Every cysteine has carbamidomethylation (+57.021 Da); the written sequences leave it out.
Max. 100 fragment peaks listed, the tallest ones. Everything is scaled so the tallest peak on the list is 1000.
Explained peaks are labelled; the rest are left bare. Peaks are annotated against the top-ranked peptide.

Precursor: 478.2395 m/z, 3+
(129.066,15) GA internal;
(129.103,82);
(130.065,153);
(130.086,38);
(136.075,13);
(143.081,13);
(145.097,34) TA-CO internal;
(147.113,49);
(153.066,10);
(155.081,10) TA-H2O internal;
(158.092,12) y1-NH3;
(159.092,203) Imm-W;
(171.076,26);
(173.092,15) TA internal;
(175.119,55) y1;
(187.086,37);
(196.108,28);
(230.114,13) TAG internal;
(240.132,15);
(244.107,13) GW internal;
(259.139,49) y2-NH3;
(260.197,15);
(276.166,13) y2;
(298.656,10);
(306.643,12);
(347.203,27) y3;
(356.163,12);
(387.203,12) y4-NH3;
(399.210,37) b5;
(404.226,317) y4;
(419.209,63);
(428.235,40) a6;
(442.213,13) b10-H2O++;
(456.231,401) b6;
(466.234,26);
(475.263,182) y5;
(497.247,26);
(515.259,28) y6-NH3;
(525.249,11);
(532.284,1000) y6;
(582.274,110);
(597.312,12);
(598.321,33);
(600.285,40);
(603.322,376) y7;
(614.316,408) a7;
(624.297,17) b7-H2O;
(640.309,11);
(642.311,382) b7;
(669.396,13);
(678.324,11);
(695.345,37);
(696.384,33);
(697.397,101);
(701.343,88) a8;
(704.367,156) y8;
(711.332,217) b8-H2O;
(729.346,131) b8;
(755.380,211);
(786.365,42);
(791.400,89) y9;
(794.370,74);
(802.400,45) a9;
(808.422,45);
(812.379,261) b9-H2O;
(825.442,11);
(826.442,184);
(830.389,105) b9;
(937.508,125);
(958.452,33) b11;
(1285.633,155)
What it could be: {"RGAGGGWSTAGAGATR": 0.99}
Mods: none; Chemical formula: C58H93N23O20; Calculated monoisotopic mass: 1431.6967 Da; Precursor mass error: -0.0 ppm; Cleavages seen: 11 of 15; Protein's organism: Trichoplusia ni

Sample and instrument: Organisms in this study: Spodoptera frugiperda and Trichoplusia ni. Sample conditions: strain: High Five; material: cells; extract: tryptic peptides, high pH reversed-phase prefractionated; method: MaxQuant Andromeda peak list, HCD FTMS. Digestion protease: trypsin. The software merged each recognised isotope cluster into one peak at charge 1.